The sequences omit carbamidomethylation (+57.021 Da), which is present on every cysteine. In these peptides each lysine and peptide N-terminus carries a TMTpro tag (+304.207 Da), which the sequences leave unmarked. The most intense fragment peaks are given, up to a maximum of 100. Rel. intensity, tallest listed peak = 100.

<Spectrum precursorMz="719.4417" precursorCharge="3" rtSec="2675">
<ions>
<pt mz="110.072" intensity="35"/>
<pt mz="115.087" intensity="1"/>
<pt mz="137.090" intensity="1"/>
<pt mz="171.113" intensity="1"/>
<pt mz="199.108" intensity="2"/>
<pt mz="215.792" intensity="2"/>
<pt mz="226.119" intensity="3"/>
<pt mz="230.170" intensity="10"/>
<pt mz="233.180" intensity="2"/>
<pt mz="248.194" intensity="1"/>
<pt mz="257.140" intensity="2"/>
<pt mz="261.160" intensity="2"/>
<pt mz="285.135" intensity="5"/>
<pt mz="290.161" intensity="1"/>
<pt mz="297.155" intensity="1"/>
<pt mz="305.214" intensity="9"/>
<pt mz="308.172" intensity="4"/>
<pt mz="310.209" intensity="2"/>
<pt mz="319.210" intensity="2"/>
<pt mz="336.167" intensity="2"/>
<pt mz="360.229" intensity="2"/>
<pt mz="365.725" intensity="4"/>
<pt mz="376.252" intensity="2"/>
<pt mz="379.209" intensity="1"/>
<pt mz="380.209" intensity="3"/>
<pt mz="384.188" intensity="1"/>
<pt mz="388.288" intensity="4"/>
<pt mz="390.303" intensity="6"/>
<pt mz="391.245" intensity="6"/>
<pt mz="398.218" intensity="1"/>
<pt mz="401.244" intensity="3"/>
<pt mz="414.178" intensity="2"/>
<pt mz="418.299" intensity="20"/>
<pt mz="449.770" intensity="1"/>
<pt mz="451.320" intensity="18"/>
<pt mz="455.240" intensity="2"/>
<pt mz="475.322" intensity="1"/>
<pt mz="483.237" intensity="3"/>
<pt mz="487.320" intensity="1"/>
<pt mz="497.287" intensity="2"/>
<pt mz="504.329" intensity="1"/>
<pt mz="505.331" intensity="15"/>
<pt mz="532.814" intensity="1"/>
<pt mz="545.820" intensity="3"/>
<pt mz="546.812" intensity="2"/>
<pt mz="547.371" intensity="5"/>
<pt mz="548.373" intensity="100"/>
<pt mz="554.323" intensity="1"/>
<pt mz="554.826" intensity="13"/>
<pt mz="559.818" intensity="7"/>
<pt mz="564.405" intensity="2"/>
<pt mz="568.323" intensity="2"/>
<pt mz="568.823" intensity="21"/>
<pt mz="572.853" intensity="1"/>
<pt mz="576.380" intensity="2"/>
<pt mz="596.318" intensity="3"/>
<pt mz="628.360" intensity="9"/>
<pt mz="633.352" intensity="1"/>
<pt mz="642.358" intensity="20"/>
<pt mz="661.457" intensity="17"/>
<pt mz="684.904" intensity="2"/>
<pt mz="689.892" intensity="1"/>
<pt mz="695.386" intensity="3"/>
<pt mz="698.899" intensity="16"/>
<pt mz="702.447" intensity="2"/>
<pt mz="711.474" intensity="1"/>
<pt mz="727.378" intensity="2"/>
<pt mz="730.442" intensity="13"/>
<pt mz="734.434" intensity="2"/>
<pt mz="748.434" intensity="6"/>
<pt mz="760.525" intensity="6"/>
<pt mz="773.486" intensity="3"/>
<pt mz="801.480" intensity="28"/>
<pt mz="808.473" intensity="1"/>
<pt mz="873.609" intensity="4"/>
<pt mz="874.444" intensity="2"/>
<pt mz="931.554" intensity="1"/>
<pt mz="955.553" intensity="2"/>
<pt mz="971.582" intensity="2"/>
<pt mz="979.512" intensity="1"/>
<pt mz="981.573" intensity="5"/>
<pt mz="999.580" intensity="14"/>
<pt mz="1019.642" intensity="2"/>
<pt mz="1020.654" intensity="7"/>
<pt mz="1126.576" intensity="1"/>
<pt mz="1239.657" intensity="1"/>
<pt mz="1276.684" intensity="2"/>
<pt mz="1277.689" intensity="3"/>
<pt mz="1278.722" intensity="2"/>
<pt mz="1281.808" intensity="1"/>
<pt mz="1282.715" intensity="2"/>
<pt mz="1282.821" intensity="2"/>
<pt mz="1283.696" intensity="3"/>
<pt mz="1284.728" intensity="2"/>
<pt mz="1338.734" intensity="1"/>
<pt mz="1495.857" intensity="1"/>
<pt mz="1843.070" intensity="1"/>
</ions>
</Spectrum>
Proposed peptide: ISPQAPTHFLVIPK
P(correct): 0.99
Chemical formula: C90[13C]14H168N20[15N]4O24 | Calculated monoisotopic mass: 2155.3014 Da | Share of listed intensity explained: 75% | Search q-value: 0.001 | From protein: Adenosine 5'-monophosphoramidase HINT1 (HINT1, P49773) | Observed mass: 2155.303 Da
Labelled peaks: 110.072 is imm(H), 171.113 is int(PT-CO), 199.108 is int(PT), 226.119 is int(PQ), 257.140 is int(HF-CO), 261.160 is int(FL), 285.135 is int(HF), 297.155 is int(PQA), 305.214 is whole tag, 336.167 is int(PTH), 360.229 is int(FLV), 384.188 is int(SPQA), 390.303 is a1, 398.218 is int(HFL), 418.299 is b1, 451.320 is y1, 483.237 is int(PTHF), 487.320 is b2-H2O, 497.287 is int(HFLV), 505.331 is b2, 548.373 is y2, 559.818 is b8-H2O^2+, 568.823 is b8^2+, 596.318 is int(PTHFL), 633.352 is b9-H2O^2+, 642.358 is b9^2+, 661.457 is y3, 689.892 is b10-H2O^2+, 695.386 is int(PTHFLV), 698.899 is b10^2+, 702.447 is a4, 730.442 is b4, 748.434 is b11^2+, 760.525 is y4, 773.486 is a5, 801.480 is b5, 873.609 is y5, 971.582 is a7, 981.573 is b7-H2O, 999.580 is b7, 1283.696 is b9, 1495.857 is b11

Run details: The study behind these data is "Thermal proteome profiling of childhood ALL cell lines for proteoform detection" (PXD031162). organism=Homo sapiens. Sample conditions: material: cells; health: childhood B cell precursor acute lymphoblastic leukemia; extract: soluble protein after heat treatment; fraction: 56. The protein sample was treated with trypsin for digestion. Recorded with HCD fragmentation (instrument: Q Exactive HF).